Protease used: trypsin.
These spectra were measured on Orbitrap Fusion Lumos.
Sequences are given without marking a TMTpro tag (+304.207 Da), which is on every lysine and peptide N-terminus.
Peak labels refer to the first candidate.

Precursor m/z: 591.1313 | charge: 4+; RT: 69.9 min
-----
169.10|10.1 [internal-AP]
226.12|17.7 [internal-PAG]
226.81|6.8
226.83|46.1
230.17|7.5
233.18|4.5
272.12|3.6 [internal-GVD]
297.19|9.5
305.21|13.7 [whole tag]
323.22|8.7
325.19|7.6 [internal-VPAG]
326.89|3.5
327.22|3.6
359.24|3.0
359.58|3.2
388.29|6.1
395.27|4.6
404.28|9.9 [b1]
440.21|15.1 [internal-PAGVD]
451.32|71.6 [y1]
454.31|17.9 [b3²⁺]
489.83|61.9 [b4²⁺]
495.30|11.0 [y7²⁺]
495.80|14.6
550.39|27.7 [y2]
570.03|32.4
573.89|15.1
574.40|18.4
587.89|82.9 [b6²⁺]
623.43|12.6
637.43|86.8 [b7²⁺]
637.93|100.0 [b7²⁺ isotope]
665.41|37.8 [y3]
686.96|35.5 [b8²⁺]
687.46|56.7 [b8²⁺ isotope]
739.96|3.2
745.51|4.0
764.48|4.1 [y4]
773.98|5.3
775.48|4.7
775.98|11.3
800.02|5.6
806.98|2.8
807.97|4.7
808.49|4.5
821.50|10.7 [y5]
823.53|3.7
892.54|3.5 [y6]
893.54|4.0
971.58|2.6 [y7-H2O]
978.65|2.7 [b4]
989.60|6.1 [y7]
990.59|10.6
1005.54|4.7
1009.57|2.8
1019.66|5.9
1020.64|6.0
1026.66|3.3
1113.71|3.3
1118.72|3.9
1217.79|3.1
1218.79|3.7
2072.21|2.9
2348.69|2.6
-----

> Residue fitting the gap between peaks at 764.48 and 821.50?
Gap 57.02: glycine (G), residue mass 57.02.

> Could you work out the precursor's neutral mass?
2360.496 Da; that is (m/z − 1.00728) times 4.

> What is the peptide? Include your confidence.
VAKAPVVVPAGVDVK - 0.99